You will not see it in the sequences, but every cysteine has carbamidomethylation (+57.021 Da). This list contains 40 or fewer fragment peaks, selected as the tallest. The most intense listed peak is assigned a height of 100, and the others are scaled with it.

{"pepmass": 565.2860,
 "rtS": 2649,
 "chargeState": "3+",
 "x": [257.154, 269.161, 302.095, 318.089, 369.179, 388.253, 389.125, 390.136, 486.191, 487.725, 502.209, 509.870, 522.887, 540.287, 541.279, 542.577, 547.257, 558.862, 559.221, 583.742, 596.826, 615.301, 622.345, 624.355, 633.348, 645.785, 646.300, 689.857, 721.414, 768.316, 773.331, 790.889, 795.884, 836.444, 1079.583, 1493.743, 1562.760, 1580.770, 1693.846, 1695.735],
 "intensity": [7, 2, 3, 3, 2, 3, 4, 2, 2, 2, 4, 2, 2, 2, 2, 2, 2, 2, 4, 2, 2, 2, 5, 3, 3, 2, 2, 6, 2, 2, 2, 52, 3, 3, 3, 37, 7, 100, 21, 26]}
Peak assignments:
- 302.095: int. DDA
- 318.089: int. SDD
- 388.253: y3
- 389.125: int. SDDA
- 502.209: b5
- 540.287: y9++
- 596.826: y10++
- 615.301: b6
- 622.345: y5
- 689.857: y12++
- 721.414: y6
- 790.889: y14++
- 836.444: y7
- 1079.583: y9
- 1493.743: y13
- 1562.760: y14-H2O
- 1580.770: y14
- 1693.846: prec
ID: ISDDAIDKDVSFIQK
Match confidence: 0.99
Theoretical neutral mass: 1692.8570 Da; Matched intensity: 77%; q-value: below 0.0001; Observed mass: 1692.836 Da; Residues the ladder does not order: D4-A5, D7-K8, S11-F12, I13-K15

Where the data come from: Protease: trypsin.